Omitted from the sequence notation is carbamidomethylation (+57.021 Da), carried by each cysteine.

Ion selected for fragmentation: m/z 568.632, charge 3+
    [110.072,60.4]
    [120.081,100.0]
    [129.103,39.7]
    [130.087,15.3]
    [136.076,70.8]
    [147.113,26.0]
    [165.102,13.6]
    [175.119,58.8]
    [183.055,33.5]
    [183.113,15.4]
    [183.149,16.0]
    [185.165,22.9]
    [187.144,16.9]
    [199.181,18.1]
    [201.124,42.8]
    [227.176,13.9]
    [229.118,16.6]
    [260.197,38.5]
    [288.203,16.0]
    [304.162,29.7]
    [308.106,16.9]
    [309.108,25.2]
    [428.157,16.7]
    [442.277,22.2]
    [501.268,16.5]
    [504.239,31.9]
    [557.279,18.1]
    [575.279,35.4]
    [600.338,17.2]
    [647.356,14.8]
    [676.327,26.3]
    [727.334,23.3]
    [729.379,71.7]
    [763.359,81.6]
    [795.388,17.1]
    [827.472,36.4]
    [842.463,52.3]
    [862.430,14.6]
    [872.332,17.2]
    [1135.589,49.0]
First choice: KGESVVELVSTAAEER
Conf.: 99%
Modified residues: none
Elemental formula: C71H122N20O28
Monoisotopic mass: 1702.8737 Da
Precursor neutral mass: 1702.874 Da
What each peak is: 175.119 [y1], 304.162 [y2], 501.268 [b5], 504.239 [y4], 575.279 [y5], 600.338 [b6], 676.327 [y6], 729.379 [b7], 763.359 [y7], 842.463 [b8], 862.430 [y8]

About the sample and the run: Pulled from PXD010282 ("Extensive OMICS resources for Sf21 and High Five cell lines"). Species listed for the study: Spodoptera frugiperda and Trichoplusia ni. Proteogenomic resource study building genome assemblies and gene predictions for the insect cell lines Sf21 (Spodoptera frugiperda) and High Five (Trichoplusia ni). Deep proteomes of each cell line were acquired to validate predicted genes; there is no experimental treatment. Sample details: strain: Sf21; material: cells; extract: tryptic peptides, high pH reversed-phase prefractionated; method: MaxQuant Andromeda peak list, HCD FTMS. Digestion: trypsin. Fragment peaks have been charge-reduced to 1+ wherever their charge could be determined.